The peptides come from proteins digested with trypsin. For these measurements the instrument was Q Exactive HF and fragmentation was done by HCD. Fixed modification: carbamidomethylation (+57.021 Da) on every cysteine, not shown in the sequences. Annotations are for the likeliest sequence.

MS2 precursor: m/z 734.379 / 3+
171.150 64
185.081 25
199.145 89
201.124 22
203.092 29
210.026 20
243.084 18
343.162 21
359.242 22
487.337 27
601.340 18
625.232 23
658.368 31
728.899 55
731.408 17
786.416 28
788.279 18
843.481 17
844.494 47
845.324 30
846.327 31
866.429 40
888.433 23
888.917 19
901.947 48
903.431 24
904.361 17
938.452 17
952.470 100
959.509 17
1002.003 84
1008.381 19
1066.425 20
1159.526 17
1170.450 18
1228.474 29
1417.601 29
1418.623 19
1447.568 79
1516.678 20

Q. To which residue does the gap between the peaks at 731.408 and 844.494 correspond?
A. The difference is 113.086, which corresponds to leucine or isoleucine (L/I), residue mass 113.084.

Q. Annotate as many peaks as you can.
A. 487.337: y4 | 731.408: y6 +ED | 844.494: y7 +I | 728.899: y13++ | 786.416: y14++ +D | 866.429: y15++ +C | 901.947: y16++ +A | 952.470: y17++ +T | 1002.003: y18++ +V | 199.145: b2 +VV | 201.124: y2-NH3 | 171.150: a2

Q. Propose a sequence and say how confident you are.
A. VVVTACDARGNVDIEDLRAK, 0.99

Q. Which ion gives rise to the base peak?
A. The peak at m/z 952.470 is y17++: the last 17 residues (TACDARGNVDIEDLRAK), charge 2+.